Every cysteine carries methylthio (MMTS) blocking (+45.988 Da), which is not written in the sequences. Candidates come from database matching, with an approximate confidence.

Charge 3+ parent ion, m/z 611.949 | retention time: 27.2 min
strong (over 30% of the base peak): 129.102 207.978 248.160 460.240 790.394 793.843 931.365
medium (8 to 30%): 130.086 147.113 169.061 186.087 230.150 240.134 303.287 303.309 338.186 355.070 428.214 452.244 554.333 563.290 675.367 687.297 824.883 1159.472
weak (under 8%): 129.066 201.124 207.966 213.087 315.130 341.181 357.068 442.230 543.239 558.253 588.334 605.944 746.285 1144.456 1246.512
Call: GQEKDEEDLDSKPDTK - confident, 99%
Modifications: none
Monoisotopic mass: 1832.8276 Da
Matched intensity: 76%
Backbone bonds with an ion: 11 of 15
Protein: Midasin (Mdn1, A2ANY6)
Residues: 4702-4717
Peak annotations:
y1 147.113
y2 248.160
y4 460.240
y5 588.334
y6 675.367
y6++ 338.186
y7 790.394
y8++ 452.244
y14++ 824.883
b2 186.087
b3 315.130
b5 558.253
b6 687.297
b8 931.365
b10 1159.472
b11 1246.512
b14++ 793.843
y1-H2O 129.102
y1-NH3 130.086
y2-H2O 230.150
y4-H2O 442.230
b2-NH3 169.061
precursor-H2O+++ 605.944
int(PD) 213.087
int(KPD) 341.181
int(DSKP) 428.214

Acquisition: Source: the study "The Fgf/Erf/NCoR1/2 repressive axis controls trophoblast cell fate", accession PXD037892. Taxon: Mus musculus. Sample conditions: strain: TSGFP trophoblast stem cell line; material: trophoblast stem cells; genotype: Tbl1x-3xFlag overexpression; treatment: PD0325901; dose: 3 µM; extract: anti-FLAG co-immunoprecipitation of nuclear extract, on-bead digest; method: Q Exactive HF. The proteins were cleaved with trypsin. Peptide fragmentation: HCD.